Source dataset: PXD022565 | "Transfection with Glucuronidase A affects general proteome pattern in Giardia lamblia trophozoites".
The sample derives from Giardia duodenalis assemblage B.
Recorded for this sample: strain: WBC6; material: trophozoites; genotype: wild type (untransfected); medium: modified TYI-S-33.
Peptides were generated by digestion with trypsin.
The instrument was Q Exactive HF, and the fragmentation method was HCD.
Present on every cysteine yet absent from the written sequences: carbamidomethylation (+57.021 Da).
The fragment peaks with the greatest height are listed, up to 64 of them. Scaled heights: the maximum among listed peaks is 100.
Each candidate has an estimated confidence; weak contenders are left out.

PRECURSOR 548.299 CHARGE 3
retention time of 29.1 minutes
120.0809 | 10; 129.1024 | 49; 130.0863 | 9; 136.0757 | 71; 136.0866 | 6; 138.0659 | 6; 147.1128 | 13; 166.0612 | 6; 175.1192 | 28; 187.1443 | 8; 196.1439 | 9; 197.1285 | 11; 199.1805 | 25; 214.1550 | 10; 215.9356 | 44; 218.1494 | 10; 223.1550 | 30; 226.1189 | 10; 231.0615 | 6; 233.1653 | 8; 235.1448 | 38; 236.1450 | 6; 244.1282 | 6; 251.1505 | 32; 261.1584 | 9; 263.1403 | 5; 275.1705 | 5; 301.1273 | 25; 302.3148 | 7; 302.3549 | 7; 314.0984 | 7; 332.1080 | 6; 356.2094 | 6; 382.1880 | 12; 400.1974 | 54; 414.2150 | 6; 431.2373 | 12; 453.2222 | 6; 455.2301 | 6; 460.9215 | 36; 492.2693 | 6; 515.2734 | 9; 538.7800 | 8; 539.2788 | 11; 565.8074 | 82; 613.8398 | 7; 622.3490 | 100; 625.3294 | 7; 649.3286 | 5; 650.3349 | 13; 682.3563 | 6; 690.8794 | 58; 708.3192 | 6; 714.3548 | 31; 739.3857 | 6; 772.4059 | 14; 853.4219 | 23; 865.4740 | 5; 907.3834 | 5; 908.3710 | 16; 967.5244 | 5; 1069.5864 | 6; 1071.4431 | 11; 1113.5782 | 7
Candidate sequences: {"VYHLFIRPGEAANR": 0.99}
Formula: C75H115N23O19
Theoretical neutral mass: 1641.8740 Da
Matched intensity: 64%
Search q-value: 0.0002
Protein's organism: Giardia duodenalis
Precursor neutral mass: 1641.875 Da
Annotation: y1 at 175.1192, y4 at 431.2373, y7 at 714.3548, y9^2+ at 492.2693, y10^2+ at 565.8074, y11^2+ at 622.3490, y12^2+ at 690.8794, y12^3+ at 460.9215, y13^2+ at 772.4059, y13^3+ at 515.2734, b2 at 263.1403, b3 at 400.1974, y4-17 at 414.2150, y8-17 at 853.4219, y10-17 at 1113.5782, y11-17^2+ at 613.8398, b3-18 at 382.1880, a2 at 235.1448, int HL-28 at 223.1550, int LF-28 at 233.1653, int HL at 251.1505, int LF at 261.1584, int YH at 301.1273, immonium F at 120.0809, immonium Y at 136.0757